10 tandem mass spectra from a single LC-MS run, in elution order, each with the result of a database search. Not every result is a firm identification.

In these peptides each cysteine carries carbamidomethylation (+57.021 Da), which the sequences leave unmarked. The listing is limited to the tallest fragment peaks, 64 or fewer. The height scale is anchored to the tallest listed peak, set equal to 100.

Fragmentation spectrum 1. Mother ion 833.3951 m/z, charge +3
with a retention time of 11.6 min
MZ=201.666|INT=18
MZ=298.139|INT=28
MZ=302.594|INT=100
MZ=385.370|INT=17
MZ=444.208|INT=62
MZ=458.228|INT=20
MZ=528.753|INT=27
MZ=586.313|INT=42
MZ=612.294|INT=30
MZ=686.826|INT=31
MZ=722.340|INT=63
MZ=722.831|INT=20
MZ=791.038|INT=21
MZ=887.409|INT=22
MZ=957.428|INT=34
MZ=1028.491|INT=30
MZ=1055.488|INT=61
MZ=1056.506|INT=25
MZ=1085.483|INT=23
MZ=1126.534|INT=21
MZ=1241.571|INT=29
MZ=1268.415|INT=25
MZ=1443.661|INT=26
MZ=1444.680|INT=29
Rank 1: KAEEKPDAEMKDAPAEGEKPAEQ
Confidence: 0.90
Peaks accounted for: 444.208 y4, 887.409 y8, 1055.488 y10, 1126.534 y11, 1241.571 y12, 1085.483 y20^2+, 458.228 b4, 586.313 b5, 686.826 b12^2+, 1443.661 b13, 722.340 b13^2+, 298.139 internal PAE, 612.294 internal PAEGEK

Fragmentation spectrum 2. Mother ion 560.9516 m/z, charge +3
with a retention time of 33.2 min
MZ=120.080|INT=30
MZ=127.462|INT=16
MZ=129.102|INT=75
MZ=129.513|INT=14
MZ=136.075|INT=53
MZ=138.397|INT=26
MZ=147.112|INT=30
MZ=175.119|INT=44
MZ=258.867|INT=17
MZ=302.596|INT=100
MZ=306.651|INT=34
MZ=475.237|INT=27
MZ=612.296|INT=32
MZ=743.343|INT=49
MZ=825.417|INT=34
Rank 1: RPINADSAIMHWNR
Confidence: 0.90
Peaks accounted for: 175.119 y1, 475.237 y3, 612.296 y4, 306.651 y4^2+, 743.343 y5, 825.417 b8

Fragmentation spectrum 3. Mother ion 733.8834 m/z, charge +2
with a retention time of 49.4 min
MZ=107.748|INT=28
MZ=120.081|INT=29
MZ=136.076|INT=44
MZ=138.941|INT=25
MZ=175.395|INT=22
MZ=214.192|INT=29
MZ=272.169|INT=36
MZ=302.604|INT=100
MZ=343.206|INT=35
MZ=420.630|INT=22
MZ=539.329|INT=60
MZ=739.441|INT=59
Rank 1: ADAQDNISIPVPAR
Confidence: 0.60
Peaks accounted for: 343.206 y3, 539.329 y5, 739.441 y7

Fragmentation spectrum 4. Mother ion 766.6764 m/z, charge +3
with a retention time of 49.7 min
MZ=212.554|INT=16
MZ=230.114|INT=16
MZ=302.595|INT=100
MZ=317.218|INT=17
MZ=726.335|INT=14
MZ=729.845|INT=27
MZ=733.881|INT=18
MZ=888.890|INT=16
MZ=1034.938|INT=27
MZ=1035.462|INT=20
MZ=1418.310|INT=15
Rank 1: TQYECSAPEVDDICDIARR
Confidence: 0.60
Peaks accounted for: 729.845 y12^2+, 888.890 y15^2+, 1034.938 y17^2+, 230.114 b2

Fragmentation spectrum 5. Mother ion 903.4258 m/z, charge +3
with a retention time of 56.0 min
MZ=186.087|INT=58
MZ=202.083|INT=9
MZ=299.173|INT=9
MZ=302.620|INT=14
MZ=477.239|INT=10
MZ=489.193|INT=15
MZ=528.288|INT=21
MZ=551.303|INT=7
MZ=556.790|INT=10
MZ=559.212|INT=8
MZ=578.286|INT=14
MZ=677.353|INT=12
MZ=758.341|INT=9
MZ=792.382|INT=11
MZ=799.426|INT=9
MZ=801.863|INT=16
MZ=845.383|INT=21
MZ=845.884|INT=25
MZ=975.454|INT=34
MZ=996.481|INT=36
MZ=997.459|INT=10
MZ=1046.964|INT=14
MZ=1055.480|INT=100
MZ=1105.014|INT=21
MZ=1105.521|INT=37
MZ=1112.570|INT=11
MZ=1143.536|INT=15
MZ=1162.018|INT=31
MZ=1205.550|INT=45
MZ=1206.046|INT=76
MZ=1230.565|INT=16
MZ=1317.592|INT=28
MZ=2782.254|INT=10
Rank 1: ANISNVCFLSSAGCDLAERDQQPR
Confidence: 0.99
Peaks accounted for: 528.288 y4, 799.426 y6, 1112.570 y9, 556.790 y9^2+, 758.341 y13^2+, 801.863 y14^2+, 845.383 y15^2+, 975.454 y17^2+, 1055.480 y18^2+, 1105.014 y19^2+, 1162.018 y20^2+, 1205.550 y21^2+, 186.087 b2, 299.173 b3, 1046.964 y18-NH3^2+, 202.083 internal SN, 845.884 y15^2+ 13C, 1105.521 y19^2+ 13C, 1206.046 y21^2+ 13C
Likely also present: DTSNASSFGFDVTSSQR (2+, m/z 903.40): 477.239 y4, 489.193 b5, 578.286 y5, 677.353 y6, 792.382 y7, 1143.536 y10, 1230.565 y11

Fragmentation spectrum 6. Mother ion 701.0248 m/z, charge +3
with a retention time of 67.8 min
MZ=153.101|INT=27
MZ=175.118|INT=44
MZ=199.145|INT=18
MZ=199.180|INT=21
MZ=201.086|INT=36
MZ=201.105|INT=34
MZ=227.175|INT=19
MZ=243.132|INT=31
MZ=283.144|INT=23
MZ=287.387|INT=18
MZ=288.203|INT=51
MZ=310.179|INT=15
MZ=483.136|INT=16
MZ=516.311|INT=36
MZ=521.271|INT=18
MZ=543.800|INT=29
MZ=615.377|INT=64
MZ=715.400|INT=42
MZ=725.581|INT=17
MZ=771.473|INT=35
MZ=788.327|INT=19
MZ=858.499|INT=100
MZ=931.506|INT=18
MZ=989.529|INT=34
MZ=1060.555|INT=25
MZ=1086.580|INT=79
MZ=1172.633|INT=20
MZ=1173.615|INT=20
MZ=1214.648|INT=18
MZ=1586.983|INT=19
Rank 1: AELGDSSQVGAPMSGVVVEIR
Confidence: 0.99
Peaks accounted for: 175.118 y1, 288.203 y2, 516.311 y4, 615.377 y5, 771.473 y7, 858.499 y8, 989.529 y9, 1086.580 y10, 543.800 y10^2+, 1214.648 y12, 201.086 b2, 788.327 b8, 243.132 internal EL

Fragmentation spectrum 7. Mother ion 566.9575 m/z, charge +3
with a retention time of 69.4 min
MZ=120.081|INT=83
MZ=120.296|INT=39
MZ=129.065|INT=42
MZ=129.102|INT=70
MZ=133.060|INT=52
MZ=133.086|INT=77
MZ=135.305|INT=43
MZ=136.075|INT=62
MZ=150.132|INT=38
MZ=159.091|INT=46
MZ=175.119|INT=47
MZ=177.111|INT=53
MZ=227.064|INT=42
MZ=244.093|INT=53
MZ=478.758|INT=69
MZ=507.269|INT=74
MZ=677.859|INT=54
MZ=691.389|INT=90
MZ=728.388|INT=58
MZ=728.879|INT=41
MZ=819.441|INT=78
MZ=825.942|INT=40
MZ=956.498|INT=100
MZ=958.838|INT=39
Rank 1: DQTADLVHQALGAGFR
Confidence: 0.90
Peaks accounted for: 175.119 y1, 507.269 y5, 691.389 y7, 819.441 y8, 956.498 y9, 478.758 y9^2+, 677.859 y13^2+, 728.388 y14^2+, 244.093 b2, 227.064 b2-NH3, 129.065 internal GA, 120.081 imm. F

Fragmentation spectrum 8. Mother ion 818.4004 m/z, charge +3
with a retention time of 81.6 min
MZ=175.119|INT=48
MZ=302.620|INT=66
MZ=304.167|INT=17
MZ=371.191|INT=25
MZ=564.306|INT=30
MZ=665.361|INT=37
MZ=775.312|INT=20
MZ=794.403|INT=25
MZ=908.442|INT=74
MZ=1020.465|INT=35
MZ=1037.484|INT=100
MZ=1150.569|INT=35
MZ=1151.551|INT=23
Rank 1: VGVDVENIESFNIENETFIER
Confidence: 0.90
Peaks accounted for: 175.119 y1, 564.306 y4, 665.361 y5, 794.403 y6, 908.442 y7, 1037.484 y8, 1150.569 y9, 371.191 b4, 1020.465 y8-NH3

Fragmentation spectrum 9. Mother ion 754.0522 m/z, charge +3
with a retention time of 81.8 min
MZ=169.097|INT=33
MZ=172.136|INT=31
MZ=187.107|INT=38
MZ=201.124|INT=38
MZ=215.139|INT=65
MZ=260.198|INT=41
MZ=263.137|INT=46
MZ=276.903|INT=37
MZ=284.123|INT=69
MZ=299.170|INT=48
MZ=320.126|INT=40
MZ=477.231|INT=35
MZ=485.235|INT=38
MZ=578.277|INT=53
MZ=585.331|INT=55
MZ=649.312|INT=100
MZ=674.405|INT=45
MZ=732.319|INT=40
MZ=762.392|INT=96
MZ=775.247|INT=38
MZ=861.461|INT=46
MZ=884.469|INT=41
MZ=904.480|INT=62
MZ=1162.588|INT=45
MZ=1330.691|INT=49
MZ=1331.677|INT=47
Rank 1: DAINAIAFNPAAETVLATGSADK
Confidence: 0.90
Peaks accounted for: 477.231 y5, 578.277 y6, 649.312 y7, 762.392 y8, 861.461 y9, 1162.588 y12, 1330.691 y14, 485.235 b5, 299.170 internal AIN

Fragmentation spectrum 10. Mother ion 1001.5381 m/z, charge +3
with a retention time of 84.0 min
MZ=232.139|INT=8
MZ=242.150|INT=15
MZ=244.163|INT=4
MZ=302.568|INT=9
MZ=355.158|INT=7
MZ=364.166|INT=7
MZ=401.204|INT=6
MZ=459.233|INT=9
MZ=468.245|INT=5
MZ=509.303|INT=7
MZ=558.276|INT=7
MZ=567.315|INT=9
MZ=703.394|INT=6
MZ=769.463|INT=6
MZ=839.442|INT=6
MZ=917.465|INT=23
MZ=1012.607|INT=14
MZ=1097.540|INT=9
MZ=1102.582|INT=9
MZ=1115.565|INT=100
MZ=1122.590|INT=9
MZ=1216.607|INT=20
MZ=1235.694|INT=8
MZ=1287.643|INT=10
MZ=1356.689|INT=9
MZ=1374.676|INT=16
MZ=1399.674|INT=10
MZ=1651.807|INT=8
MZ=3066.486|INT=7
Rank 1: VAAIATGLAPAGEIVFFSATPTPSSSDVIGR
Confidence: 0.90
Peaks accounted for: 232.139 y2, 917.465 y9, 459.233 y9^2+, 1115.565 y11, 558.276 y11^2+, 1216.607 y12, 1287.643 y13, 1374.676 y14, 242.150 b3, 1122.590 b13, 1235.694 b14, 1097.540 y11-H2O, 1356.689 y14-H2O, 1651.807 y16-NH3, 509.303 b6-H2O, 355.158 internal PAGE, 468.245 internal PAGEI

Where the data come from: organism=Aspergillus brasiliensis CBS 101740. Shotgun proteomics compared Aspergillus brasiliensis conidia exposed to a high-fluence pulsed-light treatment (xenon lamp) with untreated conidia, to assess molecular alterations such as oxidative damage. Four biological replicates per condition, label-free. Recorded for this sample: strain: CBS 101740; material: conidia; treatment: untreated control; dose: 0 J/cm2. Protein digestion was performed with trypsin. Instrument used: Q Exactive HF.